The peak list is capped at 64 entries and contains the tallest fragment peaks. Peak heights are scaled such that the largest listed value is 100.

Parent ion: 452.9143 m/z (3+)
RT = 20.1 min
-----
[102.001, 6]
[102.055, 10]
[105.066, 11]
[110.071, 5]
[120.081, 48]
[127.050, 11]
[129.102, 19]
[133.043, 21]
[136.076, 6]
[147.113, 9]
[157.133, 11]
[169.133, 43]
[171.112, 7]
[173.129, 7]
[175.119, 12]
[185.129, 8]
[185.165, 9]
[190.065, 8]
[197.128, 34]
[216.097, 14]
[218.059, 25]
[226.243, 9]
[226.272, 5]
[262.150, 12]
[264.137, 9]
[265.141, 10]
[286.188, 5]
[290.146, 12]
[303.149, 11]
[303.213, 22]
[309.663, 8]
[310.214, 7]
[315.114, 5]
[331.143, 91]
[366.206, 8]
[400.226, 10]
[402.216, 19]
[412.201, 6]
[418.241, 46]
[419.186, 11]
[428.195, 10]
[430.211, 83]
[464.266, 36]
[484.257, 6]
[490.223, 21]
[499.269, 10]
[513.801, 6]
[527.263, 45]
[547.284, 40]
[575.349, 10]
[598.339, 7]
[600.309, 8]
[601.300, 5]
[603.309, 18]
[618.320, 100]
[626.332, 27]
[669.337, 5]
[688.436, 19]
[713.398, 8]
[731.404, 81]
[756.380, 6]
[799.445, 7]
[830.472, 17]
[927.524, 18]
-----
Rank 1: C(cam)GLVPVLAEN(deam)RK
How sure: very strong
PTMs: carbamidomethylation on C1 and deamidation on N10 | Chemical formula: C58H101N17O18S | Precursor error: -1.5 ppm | Explained intensity: 75% | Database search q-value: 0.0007 | Observed mass: 1355.721 Da | Order not fixed by the main ion series: C1-G2
Peak annotations:
- 618.320: y5
- 331.143: b3
- 430.211: b4
- 731.404: y6
- 418.241: y3
- 527.263: b5
- 169.133: internal VP-CO
- 547.284: y4
- 464.266: y8^2
- 197.128: internal VP
- 626.332: b6
- 218.059: b2
- 303.213: y2
- 133.043: a1
- 129.102: y1-H2O
- 402.216: a4
- 927.524: y8
- 830.472: y7
- 303.149: a3
- 157.133: internal LA-CO
- 499.269: a5
- 265.141: y4-H2O^2
- 102.055: imm(E)
- 147.113: y1
- 600.309: y5-H2O
- 309.663: y5^2
- 366.206: y6^2
- 185.129: internal LA
- 713.398: y6-H2O
- 190.065: a2
- 598.339: a6
- 171.112: internal GL
- 310.214: internal LVP
- 513.801: y9^2
- 412.201: b4-H2O
- 601.300: y5-NH3
- 286.188: y2-NH3

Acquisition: Proteins were subjected to digestion with trypsin. The instrument used was Orbitrap Exploris 480.